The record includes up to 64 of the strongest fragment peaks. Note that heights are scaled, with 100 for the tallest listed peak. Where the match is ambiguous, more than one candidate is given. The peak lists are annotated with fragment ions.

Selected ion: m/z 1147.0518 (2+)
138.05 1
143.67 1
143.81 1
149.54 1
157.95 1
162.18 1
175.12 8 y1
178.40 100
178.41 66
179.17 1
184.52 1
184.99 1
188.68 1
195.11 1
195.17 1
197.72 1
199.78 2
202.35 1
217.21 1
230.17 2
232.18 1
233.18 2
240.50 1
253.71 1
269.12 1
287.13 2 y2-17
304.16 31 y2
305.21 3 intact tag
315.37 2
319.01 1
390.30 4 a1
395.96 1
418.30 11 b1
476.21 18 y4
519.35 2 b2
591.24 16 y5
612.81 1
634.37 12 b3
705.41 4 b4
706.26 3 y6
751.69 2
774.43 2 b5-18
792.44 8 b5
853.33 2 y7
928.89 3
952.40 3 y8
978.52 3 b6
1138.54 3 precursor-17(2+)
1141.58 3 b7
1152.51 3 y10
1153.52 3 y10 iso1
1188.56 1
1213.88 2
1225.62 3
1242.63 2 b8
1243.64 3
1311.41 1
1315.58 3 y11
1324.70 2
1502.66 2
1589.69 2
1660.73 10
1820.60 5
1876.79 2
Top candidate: [TMTpro]-LTDASWYTVVFDDGDER 0.99
Modifications: a TMTpro tag on the N-terminus
Precursor error: +0.9 ppm
Intensity explained: 38%
Cleavages seen: 15 of 16
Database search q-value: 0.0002
Species: Homo sapiens
Order taken from the database: G14-D15

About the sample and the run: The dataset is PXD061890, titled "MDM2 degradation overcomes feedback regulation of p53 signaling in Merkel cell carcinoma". Sample: Homo sapiens. The peptides come from proteins digested with trypsin. The peptide ions were fragmented by HCD; the mass spectrometer was Orbitrap Fusion Lumos.